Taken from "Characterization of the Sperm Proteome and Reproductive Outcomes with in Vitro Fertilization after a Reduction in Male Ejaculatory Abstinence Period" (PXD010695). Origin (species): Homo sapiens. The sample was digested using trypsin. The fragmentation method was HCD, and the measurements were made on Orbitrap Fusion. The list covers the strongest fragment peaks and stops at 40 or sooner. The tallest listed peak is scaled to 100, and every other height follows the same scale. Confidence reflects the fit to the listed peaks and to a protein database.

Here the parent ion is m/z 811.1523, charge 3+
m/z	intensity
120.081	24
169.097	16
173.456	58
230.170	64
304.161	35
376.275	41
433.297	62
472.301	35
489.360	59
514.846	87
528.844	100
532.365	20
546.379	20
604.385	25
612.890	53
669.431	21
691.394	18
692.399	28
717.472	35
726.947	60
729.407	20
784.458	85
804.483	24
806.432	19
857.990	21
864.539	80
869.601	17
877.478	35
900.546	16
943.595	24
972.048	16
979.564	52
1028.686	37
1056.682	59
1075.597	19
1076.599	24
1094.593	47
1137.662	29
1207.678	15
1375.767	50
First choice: [TMT6plex]-GLK[TMT6plex]EGIPALDN[Deamidated]FLDK[TMT6plex]L
Confidence: near certain
Modifications: a TMT 6/10/11-plex tag on the N-terminus, a TMT 6/10/11-plex tag on K3, deamidation on N11 and a TMT 6/10/11-plex tag on K15; Elemental formula: C104[13C]12H190N21[15N]3O31; Theoretical neutral mass: 2430.4342 Da; Explained intensity: 63%; Bonds covered: 9 of 15; Protein match: Elongation factor 2 (EEF2, P13639); Measured neutral mass: 2430.435 Da; Order taken from the database: G1-G5, P7-A8, K15-L16
Identified fragments:
120.081,F immonium
169.097,internal PA
230.170,whole tag
472.301,b5^2
489.360,y2
528.844,b6^2
604.385,y3
612.890,b8^2
669.431,b9^2
717.472,y4
726.947,b10^2
784.458,b11^2
857.990,b12^2
864.539,y5
943.595,b5
972.048,b14^2
979.564,y6
1028.686,a6
1056.682,b6
1094.593,y7
1207.678,y8
1375.767,y10